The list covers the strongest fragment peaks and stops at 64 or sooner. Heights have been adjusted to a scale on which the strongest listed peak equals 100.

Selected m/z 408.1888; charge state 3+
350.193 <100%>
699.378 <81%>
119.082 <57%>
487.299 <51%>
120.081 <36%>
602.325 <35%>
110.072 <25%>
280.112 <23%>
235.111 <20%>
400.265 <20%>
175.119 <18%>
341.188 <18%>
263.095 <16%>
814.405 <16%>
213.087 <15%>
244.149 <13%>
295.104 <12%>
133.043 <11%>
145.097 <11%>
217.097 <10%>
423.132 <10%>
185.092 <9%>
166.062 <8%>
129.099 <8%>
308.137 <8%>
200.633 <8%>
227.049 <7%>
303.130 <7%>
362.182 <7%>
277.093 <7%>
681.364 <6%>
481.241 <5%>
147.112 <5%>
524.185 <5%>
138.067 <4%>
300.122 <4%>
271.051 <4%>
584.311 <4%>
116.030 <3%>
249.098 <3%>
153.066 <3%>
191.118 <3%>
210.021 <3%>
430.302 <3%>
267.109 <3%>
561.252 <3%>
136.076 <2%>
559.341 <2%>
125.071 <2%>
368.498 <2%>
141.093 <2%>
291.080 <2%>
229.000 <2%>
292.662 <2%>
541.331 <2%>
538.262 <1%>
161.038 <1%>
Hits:
1) TC(cam)FDPDSPKR | 0.99
Formula: C51H79N15O18S; Mass error: -0.2 ppm; Intensity explained: 61%; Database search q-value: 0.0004; Source protein: Pappalysin-2 (PAPPA2, Q9BXP8); Residues: 655-664; Taxon: Homo sapiens; Order taken from the database: P8-K9
Ions assigned: 120.081: F immonium, 133.043: C(cam) immonium, 175.119: y(1), 185.092: int. SP, 213.087: int. DP, 244.149: y(4)++, 292.662: y(5)-H2O++, 341.188: y(6)-H2O++, 350.193: y(6)++, 400.265: y(3), 423.132: int. C(cam)FD, 481.241: y(8)++, 487.299: y(4), 524.185: b(4), 561.252: y(9)++, 584.311: y(5)-H2O, 602.325: y(5), 681.364: y(6)-H2O, 699.378: y(6), 814.405: y(7)

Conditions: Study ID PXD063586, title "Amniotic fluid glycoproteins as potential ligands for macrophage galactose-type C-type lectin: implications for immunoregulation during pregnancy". This one is from Homo sapiens. Lectin (MGL, WFL, VVL) pull-down from amniotic fluid; TCEP reduction, MMTS alkylation, trypsin digestion; Evosep One with PepSep C18 column (44 or 88 min gradient); Orbitrap Exploris 480, positive mode, DDA top 40, HCD. Proteolysis: trypsin. MS used: Orbitrap Exploris 480.